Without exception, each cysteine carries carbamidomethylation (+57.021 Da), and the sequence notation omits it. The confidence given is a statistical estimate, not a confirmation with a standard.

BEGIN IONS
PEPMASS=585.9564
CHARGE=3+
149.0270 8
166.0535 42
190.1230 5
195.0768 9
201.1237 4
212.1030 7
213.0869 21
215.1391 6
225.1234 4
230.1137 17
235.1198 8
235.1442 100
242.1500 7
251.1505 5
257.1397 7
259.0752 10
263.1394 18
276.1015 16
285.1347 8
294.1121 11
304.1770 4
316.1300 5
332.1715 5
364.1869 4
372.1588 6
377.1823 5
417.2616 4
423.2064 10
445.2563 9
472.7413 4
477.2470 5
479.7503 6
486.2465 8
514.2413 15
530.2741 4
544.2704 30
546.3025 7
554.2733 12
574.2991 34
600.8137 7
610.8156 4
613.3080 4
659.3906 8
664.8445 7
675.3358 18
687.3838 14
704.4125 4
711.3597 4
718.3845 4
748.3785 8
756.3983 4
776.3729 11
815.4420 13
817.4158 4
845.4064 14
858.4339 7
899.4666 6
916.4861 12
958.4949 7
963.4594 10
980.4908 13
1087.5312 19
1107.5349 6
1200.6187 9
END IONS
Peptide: YVTQFHPPHIEIQM[Oxidation] (0.99)
Chemical formula: C81H118N20O22S; Explained intensity: 57%; Bonds covered: 8 of 13; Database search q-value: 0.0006; Species: Mus musculus; Order not shown by the fragments: Y1-V2, Q4-H6, P7-H9
Interpreted peaks: y1 = 166.0535; y2-CH4SO = 230.1137; a2 = 235.1442; b2 = 263.1394; y2-H2O = 276.1015; y2 = 294.1121; int(HPP) = 332.1715; b3 = 364.1869; int(TQF) = 377.1823; int(PPHI) = 445.2563; int(PHIE) = 477.2470; int(TQFH) = 514.2413; b9 2+ = 554.2733; int(PPHIE) = 574.2991; b10 2+ = 610.8156; b11 2+ = 675.3358; int(PPHIEI) = 687.3838; int(PHIEIQ) = 718.3845; a6 = 748.3785; b6 = 776.3729; y8-CH4SO = 916.4861; y8-NH3 = 963.4594; y8 = 980.4908; b9 = 1107.5349; y10-CH4SO = 1200.6187

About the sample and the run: MHC-II (I-Ab) complexes were immunoprecipitated with Y-3P antibody, acid-eluted and cleaned by SCX and C18 solid-phase extraction. Bacterial pellets were lysed in SDC and digested with Lys-C/trypsin. Nano-LC C18 reversed phase with positive-mode HCD DDA on a Q Exactive. Take into account that no protease digestion was applied to these peptides. Spectrometer: Q Exactive.